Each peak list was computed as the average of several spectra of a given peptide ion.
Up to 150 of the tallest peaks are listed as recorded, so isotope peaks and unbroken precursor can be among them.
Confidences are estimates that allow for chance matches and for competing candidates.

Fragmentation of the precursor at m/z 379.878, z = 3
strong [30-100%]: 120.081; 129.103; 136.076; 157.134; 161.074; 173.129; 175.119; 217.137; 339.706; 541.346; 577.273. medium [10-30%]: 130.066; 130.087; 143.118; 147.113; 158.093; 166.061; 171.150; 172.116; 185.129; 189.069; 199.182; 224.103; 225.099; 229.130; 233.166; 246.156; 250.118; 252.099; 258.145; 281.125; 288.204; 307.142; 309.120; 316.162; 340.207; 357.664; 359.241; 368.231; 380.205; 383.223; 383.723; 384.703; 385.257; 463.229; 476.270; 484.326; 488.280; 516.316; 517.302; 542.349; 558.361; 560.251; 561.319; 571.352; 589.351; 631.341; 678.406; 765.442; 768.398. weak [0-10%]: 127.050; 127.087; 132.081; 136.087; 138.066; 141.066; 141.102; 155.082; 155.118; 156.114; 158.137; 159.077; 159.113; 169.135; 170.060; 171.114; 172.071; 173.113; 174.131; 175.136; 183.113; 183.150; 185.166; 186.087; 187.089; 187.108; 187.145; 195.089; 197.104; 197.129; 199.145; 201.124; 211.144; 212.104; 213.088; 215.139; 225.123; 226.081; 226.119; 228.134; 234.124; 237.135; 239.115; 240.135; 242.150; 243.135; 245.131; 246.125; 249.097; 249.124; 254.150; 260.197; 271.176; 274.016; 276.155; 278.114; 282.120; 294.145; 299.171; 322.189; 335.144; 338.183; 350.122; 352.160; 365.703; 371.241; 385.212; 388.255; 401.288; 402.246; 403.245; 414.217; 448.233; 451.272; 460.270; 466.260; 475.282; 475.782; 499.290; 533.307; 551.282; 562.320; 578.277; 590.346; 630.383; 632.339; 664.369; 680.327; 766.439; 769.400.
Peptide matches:
1. GMALSHGVPLR - confident
Modified residues: none; Matched intensity: 24%; From protein: Fumarate reductase flavoprotein subunit (frdA, P00363); Position in protein: 215-225
Annotated peaks:
158.093,y1-NH3
161.074,a2
175.119,y1
189.069,b2
254.150,internal GVP
271.176,y5(2+)
282.120,internal SHG
288.204,y2
338.183,internal LSH
339.706,y6(2+)
340.207,y6(2+) iso1
368.231,y3-NH3
383.223,y7(2+)
383.723,y7(2+) iso1
385.257,y3
475.282,y9(2+)
475.782,y9(2+) iso1
484.326,y4
541.346,y5
542.349,y5 iso1
678.406,y6
765.442,y7
766.439,y7 iso1

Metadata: The sample originates from Escherichia coli. These are HCD spectra.